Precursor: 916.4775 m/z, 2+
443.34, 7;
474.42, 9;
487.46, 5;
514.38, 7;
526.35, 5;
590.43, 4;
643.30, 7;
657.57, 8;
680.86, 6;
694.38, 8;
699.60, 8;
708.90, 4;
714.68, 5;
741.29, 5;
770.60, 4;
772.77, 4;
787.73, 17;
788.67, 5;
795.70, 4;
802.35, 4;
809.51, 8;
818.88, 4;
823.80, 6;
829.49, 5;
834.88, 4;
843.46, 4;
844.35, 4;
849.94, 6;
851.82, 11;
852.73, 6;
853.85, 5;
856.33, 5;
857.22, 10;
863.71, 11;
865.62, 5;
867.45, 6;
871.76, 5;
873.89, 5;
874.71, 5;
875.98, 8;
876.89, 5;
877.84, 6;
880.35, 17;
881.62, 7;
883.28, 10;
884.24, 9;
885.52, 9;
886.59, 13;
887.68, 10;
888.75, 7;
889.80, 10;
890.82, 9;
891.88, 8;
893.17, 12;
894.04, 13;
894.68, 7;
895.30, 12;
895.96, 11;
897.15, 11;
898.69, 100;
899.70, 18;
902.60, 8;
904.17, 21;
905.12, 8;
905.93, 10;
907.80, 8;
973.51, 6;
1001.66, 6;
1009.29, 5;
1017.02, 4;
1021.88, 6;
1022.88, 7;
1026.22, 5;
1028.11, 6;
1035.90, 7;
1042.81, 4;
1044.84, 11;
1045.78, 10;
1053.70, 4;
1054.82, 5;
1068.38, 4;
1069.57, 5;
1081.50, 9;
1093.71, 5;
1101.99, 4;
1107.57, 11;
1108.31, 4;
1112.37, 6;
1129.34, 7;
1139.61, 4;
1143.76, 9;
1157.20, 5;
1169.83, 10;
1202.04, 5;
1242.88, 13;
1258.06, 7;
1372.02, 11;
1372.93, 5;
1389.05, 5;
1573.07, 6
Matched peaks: {"590.43": "y5+", "474.42": "b4+", "787.73": "b7+ +TPD", "1044.84": "b9+ +QE", "1143.76": "b10+ +V", "1242.88": "b11+ +V", "1372.02": "b12+ +E", "1573.07": "b14+ +SN", "898.69": "b8-NH3+", "899.70": "b8-NH3+ isotope", "1372.93": "b12+ isotope"}
First choice: FRGLTPDQEVVESNLK (high)
Modified residues: none; Calculated monoisotopic mass: 1830.9476 Da; Mass error: -3.9 ppm; Backbone bonds with an ion: 7 of 15; Stretches of unproven order: F1-L4, T5-D7, Q8-E9, S13-N14, L15-K16

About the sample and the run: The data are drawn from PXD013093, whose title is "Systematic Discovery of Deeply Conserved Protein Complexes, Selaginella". The sample was sourced from Selaginella moellendorffii. Sample details: run type: fraction series; material: green tissue; extract: native protein extract, size exclusion chromatography; fraction: SEC fraction 26. The peptides result from digestion with trypsin. MS instrument: Orbitrap Fusion Lumos. Fragment m/z values are accurate only to about 0.5.